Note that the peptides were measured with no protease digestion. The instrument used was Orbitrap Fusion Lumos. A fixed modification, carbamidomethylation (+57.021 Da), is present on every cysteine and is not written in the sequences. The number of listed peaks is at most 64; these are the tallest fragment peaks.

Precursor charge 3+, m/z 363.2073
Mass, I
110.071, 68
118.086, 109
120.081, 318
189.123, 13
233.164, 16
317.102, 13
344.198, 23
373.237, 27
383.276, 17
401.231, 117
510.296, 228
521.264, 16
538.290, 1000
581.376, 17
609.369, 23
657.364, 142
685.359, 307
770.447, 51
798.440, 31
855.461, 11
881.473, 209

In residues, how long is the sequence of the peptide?
Residue count: 9.

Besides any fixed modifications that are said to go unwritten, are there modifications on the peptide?
Negative.

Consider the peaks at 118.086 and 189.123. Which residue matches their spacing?
The interval measures 71.037 and matches alanine (A), residue mass 71.037.

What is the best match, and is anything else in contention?
RMLHFLTAV
How sure: secure

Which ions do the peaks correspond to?
m/z 538.290: b(4)
m/z 120.081: imm F
m/z 685.359: b(5)
m/z 510.296: a(4)
m/z 881.473: b(7)-H2O
m/z 657.364: a(5)
m/z 401.231: b(3)
m/z 118.086: y(1)
m/z 110.071: imm H
m/z 770.447: a(6)
m/z 798.440: b(6)
m/z 373.237: a(3)
m/z 344.198: y(6)++
m/z 521.264: b(4)-NH3
m/z 189.123: y(2)

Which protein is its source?
Ataxin-2-like protein (ATXN2L, Q8WWM7, Homo sapiens), residues 122 to 130.

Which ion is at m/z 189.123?
At m/z 189.123 the ion is y(2), which denotes the last 2 residues (AV), charge 1+.

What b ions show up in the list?
b3, b4, b5 and b6.